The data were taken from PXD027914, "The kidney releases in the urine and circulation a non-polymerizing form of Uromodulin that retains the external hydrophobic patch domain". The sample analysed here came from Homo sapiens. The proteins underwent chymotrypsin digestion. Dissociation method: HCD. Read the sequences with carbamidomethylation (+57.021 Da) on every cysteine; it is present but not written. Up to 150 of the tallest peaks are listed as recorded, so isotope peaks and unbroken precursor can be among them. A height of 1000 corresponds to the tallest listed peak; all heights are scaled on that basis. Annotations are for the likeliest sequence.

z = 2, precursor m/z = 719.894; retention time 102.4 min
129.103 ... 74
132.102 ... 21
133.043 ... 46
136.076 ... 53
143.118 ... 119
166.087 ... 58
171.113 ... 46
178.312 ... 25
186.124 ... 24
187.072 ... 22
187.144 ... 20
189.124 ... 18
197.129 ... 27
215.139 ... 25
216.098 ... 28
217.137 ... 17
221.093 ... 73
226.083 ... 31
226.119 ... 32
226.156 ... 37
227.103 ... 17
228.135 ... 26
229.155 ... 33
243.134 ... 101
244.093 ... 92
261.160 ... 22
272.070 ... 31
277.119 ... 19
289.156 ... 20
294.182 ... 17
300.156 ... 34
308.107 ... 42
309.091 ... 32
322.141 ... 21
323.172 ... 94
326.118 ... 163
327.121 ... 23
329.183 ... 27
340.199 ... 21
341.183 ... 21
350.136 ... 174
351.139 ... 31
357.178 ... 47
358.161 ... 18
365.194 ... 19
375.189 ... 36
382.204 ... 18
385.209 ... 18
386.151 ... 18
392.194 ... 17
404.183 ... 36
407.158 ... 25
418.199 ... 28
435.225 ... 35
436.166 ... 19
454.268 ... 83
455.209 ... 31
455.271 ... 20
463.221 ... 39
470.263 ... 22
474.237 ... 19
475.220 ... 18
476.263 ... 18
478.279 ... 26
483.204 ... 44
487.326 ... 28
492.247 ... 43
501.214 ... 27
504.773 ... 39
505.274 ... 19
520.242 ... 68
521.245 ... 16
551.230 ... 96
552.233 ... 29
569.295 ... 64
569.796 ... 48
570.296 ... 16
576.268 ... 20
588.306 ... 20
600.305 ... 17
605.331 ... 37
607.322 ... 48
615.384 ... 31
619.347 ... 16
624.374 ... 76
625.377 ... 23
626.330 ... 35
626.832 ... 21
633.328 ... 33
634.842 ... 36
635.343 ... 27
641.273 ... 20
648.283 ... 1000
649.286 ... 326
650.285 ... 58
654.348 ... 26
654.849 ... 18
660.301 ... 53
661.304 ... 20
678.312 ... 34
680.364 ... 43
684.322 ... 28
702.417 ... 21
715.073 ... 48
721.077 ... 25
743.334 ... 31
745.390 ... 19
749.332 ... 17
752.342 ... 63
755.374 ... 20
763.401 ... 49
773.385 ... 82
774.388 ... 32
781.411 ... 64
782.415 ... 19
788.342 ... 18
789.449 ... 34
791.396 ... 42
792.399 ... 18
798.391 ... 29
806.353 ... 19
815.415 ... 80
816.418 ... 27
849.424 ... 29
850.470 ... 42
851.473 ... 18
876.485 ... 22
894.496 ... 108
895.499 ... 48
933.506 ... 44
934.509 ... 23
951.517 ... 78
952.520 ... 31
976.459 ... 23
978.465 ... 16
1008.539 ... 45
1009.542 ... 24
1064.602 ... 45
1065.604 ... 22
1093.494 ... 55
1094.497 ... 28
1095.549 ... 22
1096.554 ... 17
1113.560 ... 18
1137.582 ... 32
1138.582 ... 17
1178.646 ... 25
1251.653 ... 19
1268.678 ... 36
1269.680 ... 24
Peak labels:
132.102  y1+ +L
375.189  y3+ +NE
815.415  y7+
1268.678  y11+
634.842  y11++
171.113  b2+ +GI
624.374  b6+
850.470  b8+ +PE
951.517  b9+ +T
476.263  b9++
1064.602  b10+ +L
1178.646  b11+ +N
654.348  b12++ +E
243.134  y2-H2O+
357.178  y3-H2O+
358.161  y3-NH3+
470.263  y4-H2O+
798.391  y7-NH3+
1251.653  y11-NH3+
626.330  y11-NH3++
933.506  b9-H2O+
143.118  a2+
625.377  b6+ 13C
626.832  y11-NH3++ 13C
635.343  y11++ 13C
654.849  b12++ 13C
816.418  y7+ 13C
851.473  b8+ 13C
934.509  b9-H2O+ 13C
952.520  b9+ 13C
1065.604  b10+ 13C
1269.680  y11+ 13C
Call: GIPKDLPETLNEL, 0.99
PTMs: none | Calculated monoisotopic mass: 1437.7715 Da | Matched intensity: 18% | Bond coverage: 7 of 12 | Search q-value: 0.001 | Protein: Biglycan (BGN, P21810) | Taxon: Homo sapiens | Stretches of unproven order: G1-I2, P3-L6, P7-E8